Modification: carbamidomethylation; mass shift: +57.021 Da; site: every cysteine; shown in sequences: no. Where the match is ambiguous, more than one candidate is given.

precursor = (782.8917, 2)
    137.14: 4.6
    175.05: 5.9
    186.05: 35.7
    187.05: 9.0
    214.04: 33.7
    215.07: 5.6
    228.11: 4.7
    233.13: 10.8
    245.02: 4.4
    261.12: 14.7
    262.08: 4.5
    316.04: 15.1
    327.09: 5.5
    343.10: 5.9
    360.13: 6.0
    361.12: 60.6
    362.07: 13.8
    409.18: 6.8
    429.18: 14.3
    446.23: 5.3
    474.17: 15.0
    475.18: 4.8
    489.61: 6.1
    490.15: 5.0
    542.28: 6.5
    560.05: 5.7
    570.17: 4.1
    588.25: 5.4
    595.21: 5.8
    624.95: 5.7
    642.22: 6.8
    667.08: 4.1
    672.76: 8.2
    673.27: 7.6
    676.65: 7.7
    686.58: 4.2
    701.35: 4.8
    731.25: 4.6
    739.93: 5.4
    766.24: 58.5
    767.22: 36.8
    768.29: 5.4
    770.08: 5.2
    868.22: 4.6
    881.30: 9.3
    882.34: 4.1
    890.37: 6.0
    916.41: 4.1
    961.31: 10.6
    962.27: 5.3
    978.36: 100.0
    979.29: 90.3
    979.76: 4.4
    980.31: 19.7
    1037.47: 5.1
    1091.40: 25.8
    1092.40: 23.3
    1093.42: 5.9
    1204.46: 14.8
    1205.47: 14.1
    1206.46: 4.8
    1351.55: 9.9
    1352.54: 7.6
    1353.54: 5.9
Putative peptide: NVFLLPDGNGEFSR (99%)
Mods: none | Elemental formula: C70H105N19O22 | Mass error: +0.4 ppm | Share of listed intensity explained: 59% | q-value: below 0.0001
Ions assigned: y9 (978.36), b3 (361.12), y7 (766.24), y7 13C (767.22), a2 (186.05), b2 (214.04), y10 (1091.40), b4 (474.17), y11 (1204.46), y11 13C (1205.47), b3 13C (362.07), y9-NH3 (961.31), y12 (1351.55), y8 (881.30), y12 13C (1352.54), y3 (409.18), y9 2+ (489.61), y1 (175.05), b3-H2O (343.10), y5 (595.21), y9-NH3 13C (962.27), a4 (446.23), b4 13C (475.18), y2 (262.08), y2-NH3 (245.02), b5-NH3 (570.17), y8 13C (882.34)

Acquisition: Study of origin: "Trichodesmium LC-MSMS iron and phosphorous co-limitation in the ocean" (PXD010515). The specimen is from Trichodesmium erythraeum IMS101. The sample: strain: IMS101. Peptides were generated by digestion with trypsin. The experiment used Orbitrap Fusion as its mass spectrometer. The fragment scans are low resolution (about ±0.5 m/z).